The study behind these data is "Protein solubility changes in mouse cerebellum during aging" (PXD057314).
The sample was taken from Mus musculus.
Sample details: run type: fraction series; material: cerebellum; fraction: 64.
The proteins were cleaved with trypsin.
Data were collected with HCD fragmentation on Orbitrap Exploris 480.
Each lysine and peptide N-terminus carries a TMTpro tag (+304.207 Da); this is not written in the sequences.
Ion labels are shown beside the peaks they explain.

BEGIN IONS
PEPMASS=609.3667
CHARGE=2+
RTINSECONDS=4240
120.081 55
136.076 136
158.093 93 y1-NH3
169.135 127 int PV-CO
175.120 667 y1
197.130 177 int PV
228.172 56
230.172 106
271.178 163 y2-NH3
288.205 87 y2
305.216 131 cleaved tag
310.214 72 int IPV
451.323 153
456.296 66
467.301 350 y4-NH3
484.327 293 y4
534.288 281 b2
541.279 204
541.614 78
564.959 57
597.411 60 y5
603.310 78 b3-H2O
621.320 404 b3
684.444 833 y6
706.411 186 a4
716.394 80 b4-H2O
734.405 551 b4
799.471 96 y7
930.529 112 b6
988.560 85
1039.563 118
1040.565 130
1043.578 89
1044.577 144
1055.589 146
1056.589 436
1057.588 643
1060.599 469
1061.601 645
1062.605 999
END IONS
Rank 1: NDSIPVLR, 99%
Modifications: only the fixed ones; Elemental formula: C47[13C]7H93N13[15N]2O16; Error: +7.2 ppm; Intensity explained: 50%; Bonds covered: 6 of 7; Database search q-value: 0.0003; Protein: Isoform 2 of Mitochondrial fission factor (Mff, Q6PCP5-2); Position in protein: 145-152; Organism: Mus musculus; Residues the ladder does not order: P5-V6